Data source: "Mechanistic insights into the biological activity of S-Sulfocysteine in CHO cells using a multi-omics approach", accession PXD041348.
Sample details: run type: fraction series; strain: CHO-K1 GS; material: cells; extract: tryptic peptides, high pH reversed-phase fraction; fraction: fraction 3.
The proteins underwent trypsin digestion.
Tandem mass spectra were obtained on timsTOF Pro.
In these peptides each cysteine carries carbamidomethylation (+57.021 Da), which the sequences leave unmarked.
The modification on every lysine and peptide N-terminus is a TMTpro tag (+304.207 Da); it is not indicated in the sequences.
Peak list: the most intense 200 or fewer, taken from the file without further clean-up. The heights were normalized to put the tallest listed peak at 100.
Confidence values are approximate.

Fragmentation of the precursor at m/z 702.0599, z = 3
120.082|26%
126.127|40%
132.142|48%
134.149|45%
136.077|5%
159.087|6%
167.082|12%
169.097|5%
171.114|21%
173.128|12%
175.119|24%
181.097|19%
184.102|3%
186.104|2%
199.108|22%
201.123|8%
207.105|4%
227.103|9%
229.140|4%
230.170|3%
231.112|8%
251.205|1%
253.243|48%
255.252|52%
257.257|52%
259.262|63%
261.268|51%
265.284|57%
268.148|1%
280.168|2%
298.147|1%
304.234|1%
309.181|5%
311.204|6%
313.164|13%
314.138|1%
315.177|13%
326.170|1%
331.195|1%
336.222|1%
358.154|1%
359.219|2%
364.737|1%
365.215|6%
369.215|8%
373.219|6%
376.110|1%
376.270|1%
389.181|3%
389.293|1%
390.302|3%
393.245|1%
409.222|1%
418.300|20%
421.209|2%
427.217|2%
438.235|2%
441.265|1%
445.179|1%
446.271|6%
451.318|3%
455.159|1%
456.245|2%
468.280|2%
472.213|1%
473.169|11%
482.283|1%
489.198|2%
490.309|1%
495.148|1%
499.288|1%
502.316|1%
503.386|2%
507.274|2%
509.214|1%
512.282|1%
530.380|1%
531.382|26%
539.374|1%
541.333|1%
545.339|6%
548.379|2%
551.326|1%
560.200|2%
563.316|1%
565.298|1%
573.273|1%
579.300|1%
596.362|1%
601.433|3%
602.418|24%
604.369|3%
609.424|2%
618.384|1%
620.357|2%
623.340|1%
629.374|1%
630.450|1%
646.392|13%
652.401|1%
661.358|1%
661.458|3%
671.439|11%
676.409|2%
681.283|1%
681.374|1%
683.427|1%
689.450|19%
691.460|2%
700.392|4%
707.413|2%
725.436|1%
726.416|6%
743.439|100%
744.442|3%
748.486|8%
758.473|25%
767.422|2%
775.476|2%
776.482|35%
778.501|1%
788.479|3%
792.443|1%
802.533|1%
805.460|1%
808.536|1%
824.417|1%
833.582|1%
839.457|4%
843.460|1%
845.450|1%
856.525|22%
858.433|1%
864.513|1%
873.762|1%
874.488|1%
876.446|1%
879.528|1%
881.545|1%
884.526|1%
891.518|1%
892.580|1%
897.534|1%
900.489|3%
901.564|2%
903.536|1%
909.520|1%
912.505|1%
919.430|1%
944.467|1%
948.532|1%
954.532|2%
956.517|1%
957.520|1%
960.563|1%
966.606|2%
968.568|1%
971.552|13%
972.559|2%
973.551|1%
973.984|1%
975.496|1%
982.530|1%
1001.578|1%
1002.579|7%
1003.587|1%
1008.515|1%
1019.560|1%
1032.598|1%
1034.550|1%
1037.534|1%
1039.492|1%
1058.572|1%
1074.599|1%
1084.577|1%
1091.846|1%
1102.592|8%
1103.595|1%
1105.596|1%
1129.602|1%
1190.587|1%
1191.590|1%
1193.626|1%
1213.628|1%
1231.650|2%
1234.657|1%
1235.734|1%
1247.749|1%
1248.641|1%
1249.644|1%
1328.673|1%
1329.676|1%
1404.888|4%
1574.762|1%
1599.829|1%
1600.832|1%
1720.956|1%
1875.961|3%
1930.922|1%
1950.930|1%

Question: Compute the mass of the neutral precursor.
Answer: The calculation (m/z − 1.00728) × 3 returns 2103.158 Da.

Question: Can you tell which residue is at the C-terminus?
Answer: It is arginine (R).

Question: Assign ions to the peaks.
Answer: [(175.119, "y_1 +R"), (446.271, "y_4 +SAL"), (545.339, "y_5 +V"), (646.392, "y_6 +T"), (743.439, "y_7 +P"), (856.525, "y_8 +L"), (971.552, "y_9 +D"), (1102.592, "y_10 +M"), (1328.673, "y_12 +PE"), (418.300, "b_1 +I"), (531.382, "b_2 +I"), (602.418, "b_3 +A"), (689.450, "b_4 +S"), (776.482, "b_5 +S"), (1002.579, "b_7 +PE"), (1248.641, "b_9 +MD"), (725.436, "y_7-H2O"), (726.416, "y_7-NH3"), (954.532, "y_9-NH3"), (1084.577, "y_10-H2O"), (1213.628, "y_11-H2O"), (671.439, "b_4-H2O"), (758.473, "b_5-H2O"), (390.302, "a_1"), (503.386, "a_2"), (661.458, "a_4"), (748.486, "a_5"), (326.170, "internal DLP"), (427.217, "internal DLPT"), (456.245, "internal PTVSA"), (473.169, "internal PEMD"), (489.198, "internal EMDL"), (126.127, "reporter"), (132.142, "reporter"), (134.149, "reporter"), (744.442, "y_7 13C"), (972.559, "y_9 13C"), (1003.587, "b_7 13C"), (1103.595, "y_10 13C"), (1249.644, "b_9 13C"), (1329.676, "y_12 13C")]

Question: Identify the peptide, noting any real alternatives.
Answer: IIASSPEMDLPTVSALR
Confidence: 99%